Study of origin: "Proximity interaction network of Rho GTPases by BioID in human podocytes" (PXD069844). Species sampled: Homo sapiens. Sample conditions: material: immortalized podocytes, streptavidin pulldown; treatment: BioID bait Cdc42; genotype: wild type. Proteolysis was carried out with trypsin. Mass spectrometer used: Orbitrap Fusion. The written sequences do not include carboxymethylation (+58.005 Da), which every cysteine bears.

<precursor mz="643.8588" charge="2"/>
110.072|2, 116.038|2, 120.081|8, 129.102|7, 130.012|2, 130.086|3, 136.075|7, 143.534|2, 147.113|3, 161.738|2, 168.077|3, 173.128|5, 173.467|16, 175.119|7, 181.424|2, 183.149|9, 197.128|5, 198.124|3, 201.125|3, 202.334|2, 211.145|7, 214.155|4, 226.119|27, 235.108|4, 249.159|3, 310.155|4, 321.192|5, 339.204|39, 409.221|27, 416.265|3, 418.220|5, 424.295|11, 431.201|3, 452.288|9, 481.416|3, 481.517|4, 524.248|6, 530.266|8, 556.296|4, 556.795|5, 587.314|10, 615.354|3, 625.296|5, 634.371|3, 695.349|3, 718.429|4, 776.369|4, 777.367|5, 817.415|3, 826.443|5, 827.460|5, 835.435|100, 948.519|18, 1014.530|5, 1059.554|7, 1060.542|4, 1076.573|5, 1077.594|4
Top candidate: LPQLPITN[Deamidated]FSR
ID confidence: very high
PTMs: deamidation on N8; Matched intensity: 68%; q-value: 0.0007; Precursor neutral mass: 1285.703 Da; Residues the ladder does not order: P5-I6, F9-S10
Peak identities:
  120.081 imm. F
  175.119 y1
  183.149 a2
  198.124 internal PQ-CO
  211.145 b2
  226.119 internal PQ
  235.108 internal FS
  321.192 b3-H2O
  339.204 b3
  409.221 y3
  418.220 y7²⁺
  424.295 a4
  452.288 b4
  524.248 y4
  587.314 y10²⁺
  625.296 y5
  817.415 y7-H2O
  835.435 y7
  948.519 y8
  1059.554 y9-NH3
  1076.573 y9